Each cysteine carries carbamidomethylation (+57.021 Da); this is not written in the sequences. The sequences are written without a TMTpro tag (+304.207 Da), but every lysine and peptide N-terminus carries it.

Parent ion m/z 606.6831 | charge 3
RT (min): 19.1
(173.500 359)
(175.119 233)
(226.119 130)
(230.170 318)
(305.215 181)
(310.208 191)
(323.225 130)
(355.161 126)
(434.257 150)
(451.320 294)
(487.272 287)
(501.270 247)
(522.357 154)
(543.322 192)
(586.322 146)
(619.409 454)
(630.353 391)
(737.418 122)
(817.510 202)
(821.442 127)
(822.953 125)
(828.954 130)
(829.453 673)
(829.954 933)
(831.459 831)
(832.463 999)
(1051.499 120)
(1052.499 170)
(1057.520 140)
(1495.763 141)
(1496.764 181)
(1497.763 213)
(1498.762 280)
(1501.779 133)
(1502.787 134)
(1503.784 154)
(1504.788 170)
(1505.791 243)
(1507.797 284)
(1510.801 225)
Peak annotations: 619.409 = y3, 630.353 = b3-NH3, 451.320 = y1, 501.270 = b6²⁺, 817.510 = y5, 310.208 = y3²⁺, 305.215 = intact tag, 522.357 = y2, 434.257 = b1
Ranked matches: {"EGRPQEPTPAK": "99%"}
Modified residues: only the fixed ones
Elemental formula: C67[13C]14H134N18[15N]4O24
Theoretical neutral mass: 1817.0292 Da
Mass error: -1.0 ppm
Backbone bonds with an ion: 5 of 10
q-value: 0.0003
Measured neutral mass: 1817.027 Da

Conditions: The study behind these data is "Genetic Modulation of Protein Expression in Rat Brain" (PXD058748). The analysed material came from Rattus norvegicus. Conditions of this sample: material: whole brain. enzyme=trypsin. Tandem mass spectra were obtained on Orbitrap Fusion by means of HCD fragmentation.